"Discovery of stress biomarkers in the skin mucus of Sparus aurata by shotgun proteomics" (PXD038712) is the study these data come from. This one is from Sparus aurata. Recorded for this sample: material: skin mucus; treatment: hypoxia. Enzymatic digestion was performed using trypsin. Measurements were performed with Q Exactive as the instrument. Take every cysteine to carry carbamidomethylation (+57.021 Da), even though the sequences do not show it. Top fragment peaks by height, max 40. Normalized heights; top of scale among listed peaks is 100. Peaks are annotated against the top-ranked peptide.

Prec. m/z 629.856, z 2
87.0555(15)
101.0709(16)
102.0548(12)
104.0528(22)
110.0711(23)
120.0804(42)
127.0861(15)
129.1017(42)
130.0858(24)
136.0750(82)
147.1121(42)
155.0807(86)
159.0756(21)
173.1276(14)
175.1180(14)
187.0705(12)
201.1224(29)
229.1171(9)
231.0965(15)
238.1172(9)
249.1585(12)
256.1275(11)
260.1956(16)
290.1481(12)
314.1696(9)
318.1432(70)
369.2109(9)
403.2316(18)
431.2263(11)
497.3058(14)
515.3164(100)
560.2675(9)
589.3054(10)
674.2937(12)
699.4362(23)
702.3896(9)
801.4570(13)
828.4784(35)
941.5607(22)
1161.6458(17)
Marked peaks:
ion	m/z
y1 +K	147.11
y2 +L	260.20
y5 +PGT	515.32
y7 +AL	699.44
y8 +E	828.48
y9 +L	941.56
y11 +GY	1161.65
b2 +PG	155.08
b3 +Y	318.14
b4 +L	431.23
b5 +E	560.27
y1-H2O	129.10
y1-NH3	130.09
y5-H2O	497.31
a2	127.09
a3	290.15
a4	403.23
internal GT	159.08
internal PGT-H2O	238.12
internal PGT	256.13
internal LEA	314.17
internal LPGT	369.21
E immonium	102.05
Y immonium	136.08
Plausible peptides:
#1 PGYLEALPGTLK [90%]
Modified residues: none | Elemental formula: C59H95N13O17 | Calculated monoisotopic mass: 1257.6969 Da | Cleavages seen: 8 of 11 | Observed mass: 1257.697 Da | Order not shown by the fragments: A6-L7, P8-T10